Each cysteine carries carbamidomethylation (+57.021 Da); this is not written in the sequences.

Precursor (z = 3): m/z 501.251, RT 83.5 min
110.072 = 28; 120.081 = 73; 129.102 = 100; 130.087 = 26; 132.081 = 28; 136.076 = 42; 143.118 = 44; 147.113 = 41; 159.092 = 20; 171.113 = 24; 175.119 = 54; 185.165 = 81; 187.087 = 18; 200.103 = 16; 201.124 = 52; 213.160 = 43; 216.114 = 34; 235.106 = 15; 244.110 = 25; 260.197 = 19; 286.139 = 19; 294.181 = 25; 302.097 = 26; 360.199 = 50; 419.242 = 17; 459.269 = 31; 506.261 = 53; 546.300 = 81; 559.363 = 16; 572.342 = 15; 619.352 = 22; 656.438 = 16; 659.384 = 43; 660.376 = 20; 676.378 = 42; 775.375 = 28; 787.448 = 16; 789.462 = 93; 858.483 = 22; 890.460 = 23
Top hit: GWDEGVAQLSVGQR (confidence 99%)
Mods: none | Formula: C64H100N20O22 | Cleavages seen: 8 of 13 | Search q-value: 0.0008 | From protein: peptidylprolyl isomerase (GEV33_013567, A0A8J6H6X2) | Location: 59-72 | Residues whose order the peaks leave open: G1-W2, D3-V6, G12-Q13
Peak labels: 546.300 -> y5, 175.119 -> y1, 360.199 -> y3, 659.384 -> y6, 216.114 -> a2, 459.269 -> y4, 302.097 -> internal-DEG, 244.110 -> b2, 858.483 -> y8, 159.092 -> immonium W, 286.139 -> internal-EGV, 787.448 -> y7

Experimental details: Species: Tenebrio molitor. Protease for the digest: trypsin. These are HCD spectra acquired on Q Exactive HF.